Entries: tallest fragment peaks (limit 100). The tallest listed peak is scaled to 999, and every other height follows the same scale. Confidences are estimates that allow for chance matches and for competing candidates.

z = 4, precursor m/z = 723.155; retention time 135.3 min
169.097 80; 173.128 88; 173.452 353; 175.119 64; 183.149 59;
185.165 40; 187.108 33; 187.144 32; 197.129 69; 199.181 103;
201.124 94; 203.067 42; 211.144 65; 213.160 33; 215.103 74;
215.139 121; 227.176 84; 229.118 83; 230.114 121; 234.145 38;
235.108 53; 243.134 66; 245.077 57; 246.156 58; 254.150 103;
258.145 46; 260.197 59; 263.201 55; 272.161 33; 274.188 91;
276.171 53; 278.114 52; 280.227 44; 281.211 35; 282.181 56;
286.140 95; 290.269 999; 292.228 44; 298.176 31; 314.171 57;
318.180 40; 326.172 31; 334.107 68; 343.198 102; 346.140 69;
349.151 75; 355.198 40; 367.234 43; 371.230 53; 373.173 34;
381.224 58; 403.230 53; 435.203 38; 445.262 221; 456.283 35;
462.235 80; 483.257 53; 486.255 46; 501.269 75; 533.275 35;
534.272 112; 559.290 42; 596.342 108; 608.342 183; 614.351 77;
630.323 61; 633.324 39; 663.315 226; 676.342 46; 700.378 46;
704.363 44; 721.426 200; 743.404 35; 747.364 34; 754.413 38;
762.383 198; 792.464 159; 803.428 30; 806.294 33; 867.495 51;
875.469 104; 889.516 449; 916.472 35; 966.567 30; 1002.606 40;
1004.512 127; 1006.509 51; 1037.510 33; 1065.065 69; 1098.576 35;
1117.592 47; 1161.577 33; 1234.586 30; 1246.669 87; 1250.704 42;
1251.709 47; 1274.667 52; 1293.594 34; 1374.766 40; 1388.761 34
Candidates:
  GTITQIISAVVDVAFKDELPAIYNALK (confidence 90%)
PTMs: none | Species: Fusobacterium nucleatum | Measured neutral mass: 2888.591 Da | Order taken from the database: G1-I3, T4-Q5, I7-F15, D17-E18, Y23-A25, L26-K27
Peak assignments: 254.15 = b3-H2O, 258.15 = internal-SAV, 260.20 = y2, 272.16 = b3, 282.18 = internal-LPA, 286.14 = internal-DVA, 314.17 = internal-VVD, 318.18 = internal-VAF, 343.20 = internal-ITQ, 349.15 = internal-YNA, 355.20 = b4-H2O, 371.23 = internal-ISAV, 373.17 = internal-KDE, 445.26 = y8++, 456.28 = internal-ITQI, 462.24 = internal-AFKD, 483.26 = b5-H2O, 486.26 = internal-KDEL, 501.27 = b5, 559.29 = internal-PAIYN, 596.34 = b6-H2O, 608.34 = y5, 614.35 = b6, 630.32 = internal-PAIYNA, 721.43 = y6, 792.46 = y7, 867.50 = b9-H2O, 889.52 = y8, 966.57 = b10-H2O, 1002.61 = y9, 1246.67 = y11, 1374.77 = y12
Another precursor seems to contribute: SDMVEDEELLELVEMEVR (3+), giving 175.12 = y1, 203.07 = b2, 274.19 = y2, 334.11 = b3, 403.23 = y3, 534.27 = y4, 663.32 = y5, 762.38 = y6, 806.29 = b7, 875.47 = y7, 1004.51 = y8, 1117.59 = y9

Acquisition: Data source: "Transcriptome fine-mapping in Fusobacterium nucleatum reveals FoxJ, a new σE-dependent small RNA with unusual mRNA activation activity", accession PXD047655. Species: Fusobacterium nucleatum subsp. nucleatum ATCC 23726. The sample: strain: ATCC 23726; material: cells; genome: NZ_CP028109.1. The enzyme used for digestion was trypsin. Run on Orbitrap Fusion, fragmented with HCD.